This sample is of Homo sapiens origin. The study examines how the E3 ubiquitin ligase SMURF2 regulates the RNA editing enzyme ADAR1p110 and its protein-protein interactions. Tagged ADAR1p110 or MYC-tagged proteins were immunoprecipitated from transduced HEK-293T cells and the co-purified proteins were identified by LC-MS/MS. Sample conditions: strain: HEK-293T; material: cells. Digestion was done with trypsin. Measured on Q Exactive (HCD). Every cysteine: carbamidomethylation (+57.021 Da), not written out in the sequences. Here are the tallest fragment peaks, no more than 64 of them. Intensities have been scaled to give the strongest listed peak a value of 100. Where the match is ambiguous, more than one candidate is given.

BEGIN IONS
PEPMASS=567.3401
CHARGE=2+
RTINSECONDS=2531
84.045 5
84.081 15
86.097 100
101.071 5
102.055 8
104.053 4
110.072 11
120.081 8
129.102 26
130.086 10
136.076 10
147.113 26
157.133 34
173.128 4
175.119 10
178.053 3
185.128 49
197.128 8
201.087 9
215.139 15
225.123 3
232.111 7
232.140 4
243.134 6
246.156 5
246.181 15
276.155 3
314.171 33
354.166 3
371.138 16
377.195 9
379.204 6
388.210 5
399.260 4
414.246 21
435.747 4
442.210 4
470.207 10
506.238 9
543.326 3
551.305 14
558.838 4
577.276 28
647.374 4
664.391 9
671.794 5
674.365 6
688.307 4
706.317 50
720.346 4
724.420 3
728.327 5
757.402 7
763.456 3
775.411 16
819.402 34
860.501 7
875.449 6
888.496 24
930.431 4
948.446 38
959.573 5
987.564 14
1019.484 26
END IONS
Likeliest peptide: RLSSVMTIVK - secure
PTMs: none
Formula: C49H92N14O14S
Error: +1.6 ppm
Intensity explained: 35%
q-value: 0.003
Protein: rRNA methyltransferase 3, mitochondrial (MRM3, Q9HC36)
Residues the ladder does not order: R1-V5
Fragment matches:
84.081  Imm-K-NH3
86.097  Imm-L/I
104.053  Imm-M
129.102  y1-H2O
130.086  y1-NH3
147.113  y1
246.181  y2
379.204  b7-H2O²⁺
388.210  b7²⁺
435.747  b8-H2O²⁺
543.326  b5
674.365  b6
757.402  b7-H2O
775.411  b7
860.501  a8
888.496  b8
959.573  a9
987.564  b9
Looks chimeric with: IAEIEAEMAR [z=2] - y1 175.119, b2 185.128, y2 246.156, b3 314.171, y3 377.195, y4 506.238, y5 577.276, y6 706.317, y7 819.402, y8 948.446, y9 1019.484